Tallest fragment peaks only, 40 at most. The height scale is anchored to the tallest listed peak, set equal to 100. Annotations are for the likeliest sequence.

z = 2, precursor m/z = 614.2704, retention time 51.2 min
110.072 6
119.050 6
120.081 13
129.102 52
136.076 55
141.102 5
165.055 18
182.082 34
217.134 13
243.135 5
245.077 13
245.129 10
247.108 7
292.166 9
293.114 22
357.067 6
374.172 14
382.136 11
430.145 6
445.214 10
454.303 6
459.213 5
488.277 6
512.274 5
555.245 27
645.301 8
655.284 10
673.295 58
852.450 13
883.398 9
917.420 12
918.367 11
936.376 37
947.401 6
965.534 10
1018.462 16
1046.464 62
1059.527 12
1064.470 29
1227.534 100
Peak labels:
182.082,y1+ +Y
555.245,y4+ +PFE
936.376,y7+ +EDH
1064.470,y8+ +K
292.166,b2+ +YK
673.295,b5+ +EDH
917.420,b7+ +PF
459.213,b7++
1046.464,b8+ +E
293.114,y2-H2O+
918.367,y7-H2O+
655.284,b5-H2O+
645.301,a5+
1018.462,a8+
1227.534,parent+
217.134,internal PF-CO
245.077,internal ED
245.129,internal PF
374.172,internal PFE
382.136,internal EDH
110.072,H immonium
120.081,F immonium
136.076,Y immonium
Assignment: YKEDHPFEY
Confidence: confident
Modified residues: none
Elemental formula: C58H74N12O18
Precursor error: +1.5 ppm
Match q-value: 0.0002
Species: Homo sapiens
Measured neutral mass: 1226.526 Da
Residues the ladder does not order: E3-H5, P6-F7

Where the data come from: The material is from Homo sapiens. The sample: material: primary tumor tissue (colon); clinical group: colorectal adenocarcinoma; extract: HLA class I peptides (W6/32 immunoprecipitation). Data were acquired on peptides that had not been treated with a protease. Source instrument: Orbitrap Ascend.